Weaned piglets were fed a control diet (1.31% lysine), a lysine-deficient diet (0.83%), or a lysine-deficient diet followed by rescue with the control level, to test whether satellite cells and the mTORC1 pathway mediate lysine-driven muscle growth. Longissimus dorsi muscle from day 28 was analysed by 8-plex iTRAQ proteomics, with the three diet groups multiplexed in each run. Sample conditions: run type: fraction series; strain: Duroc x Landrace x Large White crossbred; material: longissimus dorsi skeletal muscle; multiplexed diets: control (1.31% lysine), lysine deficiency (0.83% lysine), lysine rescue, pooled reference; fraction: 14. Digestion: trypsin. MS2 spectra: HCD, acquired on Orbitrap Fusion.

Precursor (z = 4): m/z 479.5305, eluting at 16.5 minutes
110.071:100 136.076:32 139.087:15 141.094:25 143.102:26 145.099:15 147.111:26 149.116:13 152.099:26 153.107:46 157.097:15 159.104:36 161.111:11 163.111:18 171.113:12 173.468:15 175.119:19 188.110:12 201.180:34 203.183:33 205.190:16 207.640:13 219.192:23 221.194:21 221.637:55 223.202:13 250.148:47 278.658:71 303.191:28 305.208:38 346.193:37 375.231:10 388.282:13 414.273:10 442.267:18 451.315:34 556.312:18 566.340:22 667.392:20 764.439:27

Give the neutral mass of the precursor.
(m/z − 1.00728) × 4 = 1914.093 Da.

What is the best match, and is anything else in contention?
[+304.2054]-HGGYK[+304.2054]PTDK[+304.2054], secure, 99%

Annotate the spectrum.
m/z 451.315: y1+
m/z 566.340: y2+
m/z 667.392: y3+
m/z 764.439: y4+
m/z 442.267: b1+
m/z 221.637: b1++
m/z 250.148: b2++
m/z 556.312: b3+
m/z 278.658: b3++
m/z 414.273: a1+
m/z 110.071: imm. H
m/z 136.076: imm. Y
m/z 305.208: cleaved tag

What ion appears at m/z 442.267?
m/z 442.267 is assigned as b1+, that is, the first residue (H), charge 1+.

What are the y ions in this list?
y1, y2, y3 and y4.

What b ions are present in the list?
b1, b2 and b3.

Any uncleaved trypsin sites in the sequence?
None present.